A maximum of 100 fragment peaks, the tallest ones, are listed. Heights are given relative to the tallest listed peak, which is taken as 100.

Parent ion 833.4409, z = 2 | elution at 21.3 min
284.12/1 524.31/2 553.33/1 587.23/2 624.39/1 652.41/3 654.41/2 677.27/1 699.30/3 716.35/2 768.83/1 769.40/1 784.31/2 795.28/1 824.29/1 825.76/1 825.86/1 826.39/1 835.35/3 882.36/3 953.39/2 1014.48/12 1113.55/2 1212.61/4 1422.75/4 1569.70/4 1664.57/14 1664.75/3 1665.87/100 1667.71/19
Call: KDPIVVPDNNYVHR [90%]
Molecular formula: C74H116N22O22; Share of listed intensity explained: 63%; Bonds covered: 5 of 13; Precursor neutral mass: 1664.867 Da; Order taken from the database: P3-I4, P7-R14
Fragment annotation: 553.33 b5; 652.41 b6; 769.40 y13^2; 1014.48 y8; 1113.55 y9; 1212.61 y10; 1422.75 y12; 1665.87 p

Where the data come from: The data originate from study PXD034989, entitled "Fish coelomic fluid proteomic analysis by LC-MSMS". Experimental condition: organism: Oncorhynchus mykiss. Protein cleavage by trypsin. Note that the instrument was timsTOF Pro.